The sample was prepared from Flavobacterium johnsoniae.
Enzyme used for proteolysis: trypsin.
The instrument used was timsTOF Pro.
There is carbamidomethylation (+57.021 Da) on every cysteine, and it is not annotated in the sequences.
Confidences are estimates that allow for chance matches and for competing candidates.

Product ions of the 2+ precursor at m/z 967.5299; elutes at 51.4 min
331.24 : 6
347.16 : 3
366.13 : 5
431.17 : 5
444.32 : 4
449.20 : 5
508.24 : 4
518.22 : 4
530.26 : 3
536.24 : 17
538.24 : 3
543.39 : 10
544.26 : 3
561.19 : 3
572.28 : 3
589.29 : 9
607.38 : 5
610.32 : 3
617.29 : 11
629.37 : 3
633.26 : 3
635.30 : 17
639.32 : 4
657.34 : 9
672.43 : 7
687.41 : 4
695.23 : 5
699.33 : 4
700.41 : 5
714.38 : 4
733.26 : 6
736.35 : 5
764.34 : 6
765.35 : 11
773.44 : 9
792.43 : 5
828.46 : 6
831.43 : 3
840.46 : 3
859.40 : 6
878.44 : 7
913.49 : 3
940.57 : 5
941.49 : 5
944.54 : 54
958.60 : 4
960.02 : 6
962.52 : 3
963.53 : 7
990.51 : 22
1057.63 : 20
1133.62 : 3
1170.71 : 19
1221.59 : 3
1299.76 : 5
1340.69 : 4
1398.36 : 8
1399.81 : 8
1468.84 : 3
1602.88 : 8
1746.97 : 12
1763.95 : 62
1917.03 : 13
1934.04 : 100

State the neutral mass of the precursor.
Neutral mass: 1933.045 Da; formula: (m/z − 1.00728) × 2.

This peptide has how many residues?
The peptide is 18 residues long.

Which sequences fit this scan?
* GLYN[Deamidated]SVELLGNTEVILAK (confidence 98%)

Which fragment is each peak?
331.24 [y3], 444.32 [y4], 543.39 [y5], 672.43 [y6], 944.54 [y9], 1057.63 [y10], 1170.71 [y11], 1299.76 [y12], 1763.95 [y16], 449.20 [b4], 536.24 [b5], 635.30 [b6], 764.34 [b7], 990.51 [b9], 1468.84 [y14-NH3], 792.43 [y15-NH3++], 518.22 [b5-H2O], 617.29 [b6-H2O], 508.24 [a5], 736.35 [a7], 962.52 [a9], 1934.04 [parent], 366.13 [internal YN[Deamidated]S]